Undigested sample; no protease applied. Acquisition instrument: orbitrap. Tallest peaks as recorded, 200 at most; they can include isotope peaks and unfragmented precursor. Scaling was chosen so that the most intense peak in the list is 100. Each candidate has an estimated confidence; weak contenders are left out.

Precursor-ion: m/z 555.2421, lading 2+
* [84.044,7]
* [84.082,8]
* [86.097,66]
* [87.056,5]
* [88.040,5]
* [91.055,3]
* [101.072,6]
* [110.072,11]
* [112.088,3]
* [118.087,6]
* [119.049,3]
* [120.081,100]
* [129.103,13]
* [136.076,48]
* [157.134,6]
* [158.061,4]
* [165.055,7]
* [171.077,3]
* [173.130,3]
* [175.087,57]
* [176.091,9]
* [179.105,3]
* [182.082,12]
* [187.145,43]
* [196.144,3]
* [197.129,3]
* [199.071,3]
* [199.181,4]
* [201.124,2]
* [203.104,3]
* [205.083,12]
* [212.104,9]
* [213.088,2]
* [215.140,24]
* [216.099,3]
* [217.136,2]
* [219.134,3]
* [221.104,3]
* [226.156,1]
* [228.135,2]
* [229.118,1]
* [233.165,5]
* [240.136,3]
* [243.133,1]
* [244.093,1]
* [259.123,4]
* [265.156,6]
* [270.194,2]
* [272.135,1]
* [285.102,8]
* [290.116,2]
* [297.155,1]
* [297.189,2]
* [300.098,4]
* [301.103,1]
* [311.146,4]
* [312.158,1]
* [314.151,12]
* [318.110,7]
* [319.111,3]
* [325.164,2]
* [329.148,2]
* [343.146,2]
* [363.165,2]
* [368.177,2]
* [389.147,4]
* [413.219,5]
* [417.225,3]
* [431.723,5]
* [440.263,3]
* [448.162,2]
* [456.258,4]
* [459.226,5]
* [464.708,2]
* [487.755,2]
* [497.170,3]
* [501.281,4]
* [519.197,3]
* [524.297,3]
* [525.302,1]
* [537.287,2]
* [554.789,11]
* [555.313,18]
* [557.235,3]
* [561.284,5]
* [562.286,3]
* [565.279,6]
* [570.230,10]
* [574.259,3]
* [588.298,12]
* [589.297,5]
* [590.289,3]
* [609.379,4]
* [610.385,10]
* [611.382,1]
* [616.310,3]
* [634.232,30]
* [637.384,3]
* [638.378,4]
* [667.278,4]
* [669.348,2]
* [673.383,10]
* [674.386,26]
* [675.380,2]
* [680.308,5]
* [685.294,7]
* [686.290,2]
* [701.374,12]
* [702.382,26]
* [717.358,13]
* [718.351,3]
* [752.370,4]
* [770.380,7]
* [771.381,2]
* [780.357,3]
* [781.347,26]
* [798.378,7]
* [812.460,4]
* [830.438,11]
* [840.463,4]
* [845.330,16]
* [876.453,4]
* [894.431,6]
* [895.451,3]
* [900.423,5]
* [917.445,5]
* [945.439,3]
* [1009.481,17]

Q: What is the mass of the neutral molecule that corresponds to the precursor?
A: 1108.470 Da, which is the difference m/z − 1.00728 multiplied by 2.

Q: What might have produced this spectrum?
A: HM[Oxidation]YADPNFV (98%)

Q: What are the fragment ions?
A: y(1) = 118.087 | y(2) = 265.156 | b(2) = 285.102 | b(3) = 448.162 | b(5) = 634.232 | b(7) = 845.330 | y(4)-NH3 = 459.226 | y(5)-NH3 = 574.259 | b(2)-CH4SO = 221.104 | b(5)-CH4SO = 570.230 | internal M[Oxidation]YAD = 497.170 | imm(N) = 87.056 | imm(D) = 88.040 | imm(H) = 110.072 | imm(F) = 120.081 | imm(Y) = 136.076

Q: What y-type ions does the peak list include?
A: y1 and y2.

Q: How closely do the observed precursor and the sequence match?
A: The calculated value is m/z 555.2397, and the resulting error is +4.4 ppm.

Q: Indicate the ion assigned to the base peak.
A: What appears at m/z 120.081 is imm(F), namely the immonium ion of phenylalanine.